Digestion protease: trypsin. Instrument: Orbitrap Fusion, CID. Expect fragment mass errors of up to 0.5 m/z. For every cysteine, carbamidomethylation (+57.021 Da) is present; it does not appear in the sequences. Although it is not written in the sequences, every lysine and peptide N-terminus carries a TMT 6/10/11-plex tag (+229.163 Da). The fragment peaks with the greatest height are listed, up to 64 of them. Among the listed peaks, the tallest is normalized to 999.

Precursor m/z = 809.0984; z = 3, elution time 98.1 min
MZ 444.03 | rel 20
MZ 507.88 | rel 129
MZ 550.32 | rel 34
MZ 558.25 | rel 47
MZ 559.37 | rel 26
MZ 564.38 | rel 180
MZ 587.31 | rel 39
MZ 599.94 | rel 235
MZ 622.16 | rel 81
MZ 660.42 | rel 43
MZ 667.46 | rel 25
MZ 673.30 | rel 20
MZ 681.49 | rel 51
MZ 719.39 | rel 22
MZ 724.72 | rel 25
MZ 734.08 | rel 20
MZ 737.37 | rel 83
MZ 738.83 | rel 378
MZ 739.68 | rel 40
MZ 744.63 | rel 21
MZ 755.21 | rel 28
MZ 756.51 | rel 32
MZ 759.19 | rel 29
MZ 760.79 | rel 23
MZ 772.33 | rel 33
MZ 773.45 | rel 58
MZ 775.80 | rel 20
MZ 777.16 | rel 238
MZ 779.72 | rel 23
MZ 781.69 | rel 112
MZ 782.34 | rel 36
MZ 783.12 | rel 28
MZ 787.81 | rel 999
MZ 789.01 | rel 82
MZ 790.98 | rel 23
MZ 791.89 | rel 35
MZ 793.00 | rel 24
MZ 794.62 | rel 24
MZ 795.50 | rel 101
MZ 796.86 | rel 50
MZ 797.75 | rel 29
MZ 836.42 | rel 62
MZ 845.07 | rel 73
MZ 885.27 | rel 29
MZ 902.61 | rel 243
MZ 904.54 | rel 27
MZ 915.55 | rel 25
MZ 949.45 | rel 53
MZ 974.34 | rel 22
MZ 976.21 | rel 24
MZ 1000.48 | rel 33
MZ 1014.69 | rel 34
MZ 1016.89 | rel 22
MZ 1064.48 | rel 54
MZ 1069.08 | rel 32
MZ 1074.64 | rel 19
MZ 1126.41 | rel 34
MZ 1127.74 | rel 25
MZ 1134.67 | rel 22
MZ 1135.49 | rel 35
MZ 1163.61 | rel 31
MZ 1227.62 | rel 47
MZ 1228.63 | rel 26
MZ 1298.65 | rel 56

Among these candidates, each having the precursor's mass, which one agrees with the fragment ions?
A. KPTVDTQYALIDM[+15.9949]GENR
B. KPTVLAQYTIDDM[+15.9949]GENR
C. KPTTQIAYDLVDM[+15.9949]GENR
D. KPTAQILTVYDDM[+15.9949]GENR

Final answer: C, KPTTQIAYDLVDM[+15.9949]GENR. Matched ions (b and y): 9 for A, 9 for B, 22 for C and 10 for D.

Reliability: firm, 99%
Fragment annotation:
| m/z | ion |
|---|---|
| 622.16 | y5 |
| 737.37 | y6 |
| 836.42 | y7 |
| 949.45 | y8 |
| 1064.48 | y9 |
| 1227.62 | y10 |
| 1298.65 | y11 |
| 1014.69 | b5 |
| 507.88 | b5 2+ |
| 1127.74 | b6 |
| 564.38 | b6 2+ |
| 599.94 | b7 2+ |
| 681.49 | b8 2+ |
| 738.83 | b9 2+ |
| 795.50 | b10 2+ |
| 845.07 | b11 2+ |
| 902.61 | b12 2+ |
| 976.21 | b13 2+ |
| 1069.08 | b15 2+ |
| 719.39 | y6-H2O |
| 667.46 | b2-NH3 |
| 1228.63 | y10 isotope |